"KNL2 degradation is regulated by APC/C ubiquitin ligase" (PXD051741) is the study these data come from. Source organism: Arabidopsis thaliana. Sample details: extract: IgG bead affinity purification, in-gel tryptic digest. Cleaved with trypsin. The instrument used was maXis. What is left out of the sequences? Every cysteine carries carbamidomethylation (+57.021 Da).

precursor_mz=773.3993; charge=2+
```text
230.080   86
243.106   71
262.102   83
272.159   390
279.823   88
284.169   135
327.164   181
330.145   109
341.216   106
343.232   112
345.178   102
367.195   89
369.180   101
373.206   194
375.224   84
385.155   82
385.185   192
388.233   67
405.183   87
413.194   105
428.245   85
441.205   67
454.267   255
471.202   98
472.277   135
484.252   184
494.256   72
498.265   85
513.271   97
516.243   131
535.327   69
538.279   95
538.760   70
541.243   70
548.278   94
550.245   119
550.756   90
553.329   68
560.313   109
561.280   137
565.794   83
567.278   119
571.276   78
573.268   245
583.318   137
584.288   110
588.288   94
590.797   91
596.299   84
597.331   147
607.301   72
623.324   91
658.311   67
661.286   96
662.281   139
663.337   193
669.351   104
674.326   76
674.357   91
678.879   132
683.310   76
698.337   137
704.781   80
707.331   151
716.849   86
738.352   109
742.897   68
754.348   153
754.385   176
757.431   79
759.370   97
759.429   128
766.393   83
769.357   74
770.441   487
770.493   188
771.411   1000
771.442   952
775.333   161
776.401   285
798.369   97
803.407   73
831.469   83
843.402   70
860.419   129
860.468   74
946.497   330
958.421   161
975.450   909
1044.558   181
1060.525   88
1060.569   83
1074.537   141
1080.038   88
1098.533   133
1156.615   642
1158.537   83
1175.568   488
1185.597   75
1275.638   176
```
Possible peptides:
#1 TVAVTVN(+0.98)GEIYNHK, 0.99
Chemical formula: C68H108N18O23 | Theoretical neutral mass: 1544.7835 Da | Bonds covered: 9 of 13 | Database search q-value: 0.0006 | Observed mass: 1544.784 Da
Peak assignments: 975.450 is y8; 1175.568 is y10; 272.159 is b3; 454.267 is b5-H2O; 958.421 is y8-NH3; 1074.537 is y9; 561.280 is y4; 284.169 is y2; 472.277 is b5; 860.419 is y7; 669.351 is b7-NH3; 588.288 is y10²⁺; 674.357 is y5; 1158.537 is y10-NH3; 803.407 is y6; 843.402 is y7-NH3; 553.329 is b6-H2O